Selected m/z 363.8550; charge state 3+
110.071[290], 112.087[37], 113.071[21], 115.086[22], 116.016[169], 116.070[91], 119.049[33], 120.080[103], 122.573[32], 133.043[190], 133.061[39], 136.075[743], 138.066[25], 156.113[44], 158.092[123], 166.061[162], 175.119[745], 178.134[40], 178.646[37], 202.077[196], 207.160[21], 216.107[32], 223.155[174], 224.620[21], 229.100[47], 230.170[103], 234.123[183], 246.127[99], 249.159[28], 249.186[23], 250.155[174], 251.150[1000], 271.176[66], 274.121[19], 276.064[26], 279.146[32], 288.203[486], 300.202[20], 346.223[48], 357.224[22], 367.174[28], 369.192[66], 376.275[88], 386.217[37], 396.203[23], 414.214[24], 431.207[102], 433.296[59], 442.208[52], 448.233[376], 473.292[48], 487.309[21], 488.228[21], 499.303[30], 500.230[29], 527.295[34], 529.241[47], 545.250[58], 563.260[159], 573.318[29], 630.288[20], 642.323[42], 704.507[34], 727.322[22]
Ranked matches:
1. LHLYDC(cam)LR | high, 98%
Modified residues: carbamidomethylation on C6 | Calculated mass: 1088.5437 Da | Explained intensity: 69% | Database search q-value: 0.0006 | Order taken from the database: L1-H2, L3-Y4
Peak identities: b2 (251.150), y1 (175.119), Imm-Y (136.075), y2 (288.203), y3 (448.233), Imm-H (110.071), Imm-C(cam) (133.043), a2 (223.155), y4 (563.260), y1-NH3 (158.092), y3-NH3 (431.207), internal C(cam)L-CO (246.127), y2-NH3 (271.176), y4-H2O (545.250), b3-H2O (346.223), internal HLYD (529.241), b5 (642.323), Imm-R-NH3 (112.087), b4 (527.295), y3-NH3^2+ (216.107), a4 (499.303), internal DC(cam) (276.064), internal HLY (414.214), y3^2+ (224.620), internal C(cam)L (274.121)

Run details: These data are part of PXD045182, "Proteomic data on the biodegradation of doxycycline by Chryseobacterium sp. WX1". Species of origin: Chryseobacterium sp. P567. The sample: strain: WX1; material: cells; time: 24 h; medium: doxycycline degradation medium. Protease: trypsin. Spectra were acquired by HCD fragmentation; the instrument was Orbitrap Exploris 480.